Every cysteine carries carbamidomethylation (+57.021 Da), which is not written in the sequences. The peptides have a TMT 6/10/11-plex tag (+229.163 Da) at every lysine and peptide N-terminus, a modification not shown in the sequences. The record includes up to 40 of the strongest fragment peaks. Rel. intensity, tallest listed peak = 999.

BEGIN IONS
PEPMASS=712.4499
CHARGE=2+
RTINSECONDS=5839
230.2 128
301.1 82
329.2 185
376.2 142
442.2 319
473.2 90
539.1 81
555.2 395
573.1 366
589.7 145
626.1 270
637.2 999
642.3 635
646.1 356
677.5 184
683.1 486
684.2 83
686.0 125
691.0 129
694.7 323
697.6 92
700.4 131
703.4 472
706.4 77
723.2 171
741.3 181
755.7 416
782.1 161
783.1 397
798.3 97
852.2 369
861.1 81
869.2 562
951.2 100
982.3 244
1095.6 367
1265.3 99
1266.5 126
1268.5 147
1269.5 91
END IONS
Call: VLISVGSYK 0.99
Mods: only the fixed ones; Calculated monoisotopic mass: 1422.8852 Da; Mass error: +0.0 ppm; Explained intensity: 50%; Backbone bonds with an ion: 8 of 8; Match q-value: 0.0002; From protein: Guanine nucleotide exchange protein SMCR8 (Smcr8, Q3UMB5); Location: 410-418; Taxon: Mus musculus; Observed mass: 1422.885 Da; Order not shown by the fragments: none
Ions assigned:
| m/z | ion |
|---|---|
| 376.2 | y1+ |
| 539.1 | y2+ |
| 626.1 | y3+ |
| 683.1 | y4+ |
| 782.1 | y5+ |
| 869.2 | y6+ |
| 982.3 | y7+ |
| 1095.6 | y8+ |
| 329.2 | b1+ |
| 442.2 | b2+ |
| 555.2 | b3+ |
| 642.3 | b4+ |
| 741.3 | b5+ |
| 798.3 | b6+ |
| 723.2 | b5-H2O+ |
| 301.1 | a1+ |
| 703.4 | prec-H2O++ |
| 684.2 | y4+ 13C |

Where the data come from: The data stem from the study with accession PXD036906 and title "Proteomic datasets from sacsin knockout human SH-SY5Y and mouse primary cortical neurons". Sample origin: Mus musculus. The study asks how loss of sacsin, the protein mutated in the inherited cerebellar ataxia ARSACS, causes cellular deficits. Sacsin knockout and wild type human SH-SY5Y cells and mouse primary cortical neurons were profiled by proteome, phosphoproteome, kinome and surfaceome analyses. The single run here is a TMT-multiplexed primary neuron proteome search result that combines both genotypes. Digestion of the proteins employed trypsin. MS2 fragmentation method: CID. Fragments were measured at unit resolution, so match them within 0.5 m/z.